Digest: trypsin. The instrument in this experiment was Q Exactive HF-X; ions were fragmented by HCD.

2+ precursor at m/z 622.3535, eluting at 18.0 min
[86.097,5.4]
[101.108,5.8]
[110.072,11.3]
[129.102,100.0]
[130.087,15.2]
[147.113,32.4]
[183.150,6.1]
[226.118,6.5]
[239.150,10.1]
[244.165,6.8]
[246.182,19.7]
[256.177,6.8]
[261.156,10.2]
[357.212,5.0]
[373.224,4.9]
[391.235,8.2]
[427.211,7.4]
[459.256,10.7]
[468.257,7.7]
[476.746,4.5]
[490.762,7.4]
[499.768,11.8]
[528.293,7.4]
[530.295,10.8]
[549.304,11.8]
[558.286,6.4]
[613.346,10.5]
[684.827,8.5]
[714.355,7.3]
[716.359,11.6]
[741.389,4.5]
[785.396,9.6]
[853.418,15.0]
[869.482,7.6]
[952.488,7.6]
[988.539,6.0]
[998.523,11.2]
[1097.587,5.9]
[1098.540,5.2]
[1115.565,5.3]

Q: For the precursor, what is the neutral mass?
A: Neutral mass: 1242.692 Da; formula: (m/z − 1.00728) × 2.

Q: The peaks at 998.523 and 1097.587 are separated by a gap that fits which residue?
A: The interval measures 99.064 and matches valine (V), residue mass 99.068.

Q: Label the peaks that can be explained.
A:
y1	147.11
y2	246.18
y9	988.54
b2	256.18
b4	468.26
b7	741.39
b8	869.48
b9	998.52
b9^2	499.77
b10	1097.59
b10^2	549.30
y1-H2O	129.10
y1-NH3	130.09
y3-H2O	357.21
b2-NH3	239.15
b9-H2O^2	490.76
parent-H2O^2	613.35
immonium K	101.11

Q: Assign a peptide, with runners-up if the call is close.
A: VRPDATTKEVK (confidence 99%)

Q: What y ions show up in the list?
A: y1, y2 and y9.

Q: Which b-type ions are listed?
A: b2, b4, b7, b8, b9 and b10.